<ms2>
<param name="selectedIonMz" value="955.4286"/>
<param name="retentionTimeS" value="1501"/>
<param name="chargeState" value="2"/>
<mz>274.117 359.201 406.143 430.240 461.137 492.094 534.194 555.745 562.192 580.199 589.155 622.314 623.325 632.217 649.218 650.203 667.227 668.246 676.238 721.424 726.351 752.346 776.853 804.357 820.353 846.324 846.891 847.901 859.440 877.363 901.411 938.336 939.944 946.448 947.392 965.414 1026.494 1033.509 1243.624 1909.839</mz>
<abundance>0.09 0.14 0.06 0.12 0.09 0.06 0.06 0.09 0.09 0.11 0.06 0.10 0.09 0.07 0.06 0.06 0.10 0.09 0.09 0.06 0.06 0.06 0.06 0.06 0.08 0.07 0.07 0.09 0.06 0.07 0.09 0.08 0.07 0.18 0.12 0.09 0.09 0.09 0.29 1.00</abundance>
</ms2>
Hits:
  GC[Carbamidomethyl]STSSSPLSSPSSSAAPSR - 90%
Modified residues: carbamidomethylation on C2; Elemental formula: C74H124N24O33S; Calculated mass: 1908.8483 Da; Mass error: -3.0 ppm; Explained intensity: 57%; Cleavages seen: 9 of 19; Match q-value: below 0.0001; Observed mass: 1908.843 Da; Order not fixed by the main ion series: G1-C2, S3-T4, P8-L9, P12-A16, P18-R20
Matched peaks: y3 359.201, b4 406.143, y4 430.240, b6-18 562.192, b6 580.199, y13^2+ 622.314, b7-18 649.218, b7 667.227, y18^2+ 846.891, y9 859.440, b9 877.363, y10 946.448, y11 1033.509, y13 1243.624, precursor 1909.839

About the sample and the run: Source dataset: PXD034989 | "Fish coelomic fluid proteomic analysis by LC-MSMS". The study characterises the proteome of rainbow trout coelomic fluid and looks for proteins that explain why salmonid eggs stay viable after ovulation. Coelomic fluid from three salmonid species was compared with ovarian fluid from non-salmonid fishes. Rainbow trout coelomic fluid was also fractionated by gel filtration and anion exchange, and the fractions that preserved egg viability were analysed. Digestion protease: trypsin. The peptides were measured on timsTOF Pro.